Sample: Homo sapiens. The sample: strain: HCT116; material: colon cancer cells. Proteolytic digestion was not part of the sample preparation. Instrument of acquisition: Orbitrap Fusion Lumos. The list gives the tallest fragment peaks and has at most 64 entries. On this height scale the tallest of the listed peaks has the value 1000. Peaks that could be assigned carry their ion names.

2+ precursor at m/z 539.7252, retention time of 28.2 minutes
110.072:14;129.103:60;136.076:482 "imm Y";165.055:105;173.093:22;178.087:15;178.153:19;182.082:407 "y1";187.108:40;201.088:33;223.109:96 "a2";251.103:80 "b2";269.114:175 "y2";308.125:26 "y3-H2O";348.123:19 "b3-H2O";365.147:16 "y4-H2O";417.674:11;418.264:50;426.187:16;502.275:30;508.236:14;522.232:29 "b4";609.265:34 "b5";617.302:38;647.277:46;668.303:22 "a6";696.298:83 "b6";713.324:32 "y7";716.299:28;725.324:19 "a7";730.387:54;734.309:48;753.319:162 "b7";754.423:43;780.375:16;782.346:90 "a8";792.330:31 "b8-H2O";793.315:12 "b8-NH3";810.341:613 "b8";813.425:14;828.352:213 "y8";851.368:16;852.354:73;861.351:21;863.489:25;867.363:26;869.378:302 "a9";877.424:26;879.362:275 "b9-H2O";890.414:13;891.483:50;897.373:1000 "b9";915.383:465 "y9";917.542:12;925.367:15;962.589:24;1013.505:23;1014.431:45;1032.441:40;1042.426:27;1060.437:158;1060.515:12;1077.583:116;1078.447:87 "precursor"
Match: YSDRSSGGSY
Reliability: 99%
Modified residues: none
Precursor error: -0.4 ppm
Backbone bonds with an ion: 9 of 9
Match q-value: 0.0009
Protein match: Cold-inducible RNA-binding protein (CIRBP, Q14011)
Location: 151-160
Species: Homo sapiens